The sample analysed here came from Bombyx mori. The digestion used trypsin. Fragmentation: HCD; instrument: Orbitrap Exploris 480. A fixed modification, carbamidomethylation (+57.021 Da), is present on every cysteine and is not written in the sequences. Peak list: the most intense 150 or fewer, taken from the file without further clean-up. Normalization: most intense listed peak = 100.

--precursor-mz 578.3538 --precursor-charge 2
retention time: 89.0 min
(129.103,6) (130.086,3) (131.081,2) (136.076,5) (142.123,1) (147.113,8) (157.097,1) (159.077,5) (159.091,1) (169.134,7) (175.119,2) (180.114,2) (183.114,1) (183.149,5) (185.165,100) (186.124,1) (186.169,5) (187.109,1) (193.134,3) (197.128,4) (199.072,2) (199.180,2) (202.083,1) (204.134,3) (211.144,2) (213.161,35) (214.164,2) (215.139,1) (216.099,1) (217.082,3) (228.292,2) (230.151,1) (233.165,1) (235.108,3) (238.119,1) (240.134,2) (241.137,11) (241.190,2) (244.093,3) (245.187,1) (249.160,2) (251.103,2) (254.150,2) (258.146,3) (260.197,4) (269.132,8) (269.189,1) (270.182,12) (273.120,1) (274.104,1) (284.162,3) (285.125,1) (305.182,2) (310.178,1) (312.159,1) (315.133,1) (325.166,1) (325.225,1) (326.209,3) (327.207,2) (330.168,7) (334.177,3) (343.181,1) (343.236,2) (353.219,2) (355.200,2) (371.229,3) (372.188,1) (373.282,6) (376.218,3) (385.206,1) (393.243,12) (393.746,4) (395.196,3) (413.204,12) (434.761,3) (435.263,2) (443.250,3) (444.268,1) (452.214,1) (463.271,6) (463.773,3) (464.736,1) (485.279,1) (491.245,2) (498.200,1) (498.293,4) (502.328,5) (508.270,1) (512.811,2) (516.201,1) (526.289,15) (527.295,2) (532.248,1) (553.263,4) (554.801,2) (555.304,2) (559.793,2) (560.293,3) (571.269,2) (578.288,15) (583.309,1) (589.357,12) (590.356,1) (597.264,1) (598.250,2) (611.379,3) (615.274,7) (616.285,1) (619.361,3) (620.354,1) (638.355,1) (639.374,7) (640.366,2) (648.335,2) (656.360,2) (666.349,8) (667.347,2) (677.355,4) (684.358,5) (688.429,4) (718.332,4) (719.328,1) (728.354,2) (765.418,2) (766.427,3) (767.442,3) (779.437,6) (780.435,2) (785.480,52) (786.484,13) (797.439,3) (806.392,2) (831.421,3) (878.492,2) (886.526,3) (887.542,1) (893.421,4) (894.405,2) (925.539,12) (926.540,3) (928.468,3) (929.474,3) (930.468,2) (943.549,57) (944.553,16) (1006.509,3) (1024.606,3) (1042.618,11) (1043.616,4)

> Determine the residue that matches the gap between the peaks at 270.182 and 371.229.
Peak-to-peak difference 101.047; matches threonine (T), residue mass 101.048.

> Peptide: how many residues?
It contains 11 residues.

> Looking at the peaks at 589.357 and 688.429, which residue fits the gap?
The observed gap, 99.072, agrees with the residue mass of valine (V), 99.068.

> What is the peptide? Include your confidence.
IVGTPVSELLK (prob. 99%)

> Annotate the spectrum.
147.113 is y1 +K, 260.197 is y2 +L, 373.282 is y3 +L, 502.328 is y4 +E, 589.357 is y5 +S, 688.429 is y6 +V, 785.480 is y7 +P, 393.243 is y7++, 886.526 is y8 +T, 943.549 is y9 +G, 1042.618 is y10 +V, 213.161 is b2 +IV, 270.182 is b3 +G, 371.229 is b4 +T, 129.103 is y1-H2O, 130.086 is y1-NH3, 434.761 is y8-H2O++, 925.539 is y9-H2O, 463.271 is y9-H2O++, 1024.606 is y10-H2O, 512.811 is y10-H2O++, 353.219 is b4-H2O, 765.418 is b8-H2O, 185.165 is a2, 343.236 is a4, 131.081 is internal GT-CO, 157.097 is internal VG, 159.077 is internal GT, 169.134 is internal PV-CO, 187.109 is internal VS, 197.128 is internal PV, 199.072 is internal SE-H2O, 217.082 is internal SE, 240.134 is internal VGT-H2O, 258.146 is internal VGT, 284.162 is internal PVS, 312.159 is internal SEL-H2O, 330.168 is internal SEL, 355.200 is internal VGTP, 385.206 is internal TPVS, 413.204 is internal PVSE, 443.250 is internal SELL, 526.289 is internal PVSEL, 639.374 is internal PVSELL, 186.169 is a2 isotope, 214.164 is b2 isotope, 393.746 is y7++ isotope, 435.263 is y8-H2O++ isotope, 463.773 is y9-H2O++ isotope, 527.295 is internal PVSEL isotope, 590.356 is y5 isotope, 786.484 is y7 isotope, 926.540 is y9-H2O isotope, 944.553 is y9 isotope, 1043.616 is y10 isotope
Likely co-fragmented peptide: NEASNVILSEVSDATGK/3 at m/z 578.62, with 204.134 is y2, 244.093 is b2, 305.182 is y3, 315.133 is b3, 376.218 is y4, 491.245 is y5, 615.274 is b6, 806.392 is y8, 893.421 is y9, 1006.509 is y10